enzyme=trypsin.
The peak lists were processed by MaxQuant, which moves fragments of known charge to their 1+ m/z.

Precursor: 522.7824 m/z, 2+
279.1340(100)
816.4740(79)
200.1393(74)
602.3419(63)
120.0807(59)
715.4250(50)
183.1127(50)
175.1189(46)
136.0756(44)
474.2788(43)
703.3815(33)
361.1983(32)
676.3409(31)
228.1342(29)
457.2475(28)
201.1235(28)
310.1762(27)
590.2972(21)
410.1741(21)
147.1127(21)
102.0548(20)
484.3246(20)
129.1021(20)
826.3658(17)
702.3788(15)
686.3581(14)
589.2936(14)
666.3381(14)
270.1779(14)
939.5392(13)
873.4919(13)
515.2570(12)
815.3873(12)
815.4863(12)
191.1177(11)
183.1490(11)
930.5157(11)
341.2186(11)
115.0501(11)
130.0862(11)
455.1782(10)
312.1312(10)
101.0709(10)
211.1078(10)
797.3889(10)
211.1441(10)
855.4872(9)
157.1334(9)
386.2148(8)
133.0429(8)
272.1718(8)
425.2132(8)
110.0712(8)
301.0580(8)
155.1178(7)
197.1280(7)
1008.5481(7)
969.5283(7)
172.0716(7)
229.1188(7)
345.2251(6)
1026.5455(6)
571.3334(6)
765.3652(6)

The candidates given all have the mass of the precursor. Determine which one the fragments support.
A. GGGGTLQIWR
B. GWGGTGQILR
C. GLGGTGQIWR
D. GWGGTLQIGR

A - GGGGTLQIWR. b and y ion matches: 10 for A, 1 for B, 5 for C and 2 for D.

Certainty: 99%
Identified fragments:
y1: 175.1189
y2: 361.1983
y3: 474.2788
y4: 602.3419
y5: 715.4250
y6: 816.4740
y7: 873.4919
y8: 930.5157
b2: 115.0501
b3: 172.0716
y7-18: 855.4872
y9-18: 969.5283
b5-18: 312.1312
b6-18: 425.2132
imm Q: 101.0709